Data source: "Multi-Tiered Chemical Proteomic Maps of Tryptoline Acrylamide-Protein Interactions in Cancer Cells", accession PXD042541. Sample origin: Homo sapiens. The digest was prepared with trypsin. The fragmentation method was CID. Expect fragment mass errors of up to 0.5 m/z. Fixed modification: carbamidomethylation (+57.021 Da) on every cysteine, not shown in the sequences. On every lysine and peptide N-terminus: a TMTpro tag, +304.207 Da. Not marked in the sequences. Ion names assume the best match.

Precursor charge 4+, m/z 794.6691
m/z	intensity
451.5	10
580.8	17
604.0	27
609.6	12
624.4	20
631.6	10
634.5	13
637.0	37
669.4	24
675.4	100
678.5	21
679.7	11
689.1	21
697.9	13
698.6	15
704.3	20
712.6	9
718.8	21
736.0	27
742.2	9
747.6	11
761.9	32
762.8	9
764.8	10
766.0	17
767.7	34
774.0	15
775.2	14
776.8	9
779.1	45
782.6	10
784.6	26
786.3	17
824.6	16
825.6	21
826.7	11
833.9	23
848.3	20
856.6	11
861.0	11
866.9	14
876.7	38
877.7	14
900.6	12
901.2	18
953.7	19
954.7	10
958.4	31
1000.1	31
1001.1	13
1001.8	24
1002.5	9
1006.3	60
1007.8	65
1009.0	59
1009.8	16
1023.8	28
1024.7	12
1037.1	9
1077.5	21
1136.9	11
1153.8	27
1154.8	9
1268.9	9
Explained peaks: y6 (678.5) | y7 +F (825.6) | y8 +Q (953.7) | y10 +SI (1153.8) | y11 +D (1268.9) | y14^2 +DKV (958.4) | y16^2 +HT (1077.5) | y17^3 +F (767.7) | b3 +ISE (634.5) | b4 +L (747.6) | b5 +E (876.7) | b6 +F (1023.8) | b8^2 +HT (631.6) | b9^2 +D (689.1) | b11^3 +KV (637.0) | b12^3 +D (675.4) | y7+i (826.7) | b5+i (877.7) | b6+i (1024.7) | y10+i (1154.8)
Proposed peptide: ISELEFHTDKVDSIQFSNTSNR (near certain, 99%)
Mods: only the fixed ones; Molecular formula: C126[13C]14H221N33[15N]4O46; Mass error: +1.0 ppm; Matched intensity: 36%; Bonds covered: 11 of 21; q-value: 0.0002; Measured neutral mass: 3174.647 Da; Residues the ladder does not order: I1-E3, H7-T8, K10-V11, S13-I14, S17-R22